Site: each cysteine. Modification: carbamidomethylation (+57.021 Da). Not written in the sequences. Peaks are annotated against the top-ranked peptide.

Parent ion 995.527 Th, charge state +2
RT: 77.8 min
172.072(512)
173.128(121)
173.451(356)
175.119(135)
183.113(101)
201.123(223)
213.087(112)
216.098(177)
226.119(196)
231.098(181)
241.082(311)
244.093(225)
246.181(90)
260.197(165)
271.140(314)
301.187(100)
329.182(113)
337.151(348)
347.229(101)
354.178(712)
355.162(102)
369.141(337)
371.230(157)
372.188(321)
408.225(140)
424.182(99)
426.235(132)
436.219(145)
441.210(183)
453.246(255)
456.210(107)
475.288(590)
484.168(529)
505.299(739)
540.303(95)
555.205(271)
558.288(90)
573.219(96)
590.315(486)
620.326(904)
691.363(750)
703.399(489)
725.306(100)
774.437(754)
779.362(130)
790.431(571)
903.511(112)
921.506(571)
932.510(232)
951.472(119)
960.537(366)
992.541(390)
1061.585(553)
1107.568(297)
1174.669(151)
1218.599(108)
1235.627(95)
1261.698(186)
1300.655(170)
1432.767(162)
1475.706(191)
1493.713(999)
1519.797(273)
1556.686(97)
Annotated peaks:
- y2, 246.181
- y3, 347.229
- y5, 505.299
- y6, 620.326
- y7, 691.363
- y8, 790.431
- y9, 903.511
- y10, 960.537
- y11, 1061.585
- y12, 1174.669
- y13, 1261.698
- y15, 1432.767
- y16, 1519.797
- b2, 172.072
- b3, 271.140
- b4, 372.188
- b6, 558.288
- b4-H2O, 354.178
- b4-NH3, 355.162
- b5-H2O, 453.246
- internal-AN[Deamidated]G, 244.093
- internal-TGIV, 371.230
Peptide call: GNVTVSGNSITGIVAN[Deamidated]GTTVK (99%)
Mods: deamidation on N16
Share of listed intensity explained: 42%
Species: Fusobacterium nucleatum

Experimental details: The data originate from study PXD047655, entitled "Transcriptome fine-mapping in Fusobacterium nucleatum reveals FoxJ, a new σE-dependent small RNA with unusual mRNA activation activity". The analysed material came from Fusobacterium nucleatum subsp. nucleatum ATCC 23726. Recorded for this sample: strain: ATCC 23726; material: cells; genome: NZ_CP028109.1. Protease used: trypsin. Spectra from Orbitrap Fusion, fragmentation method HCD.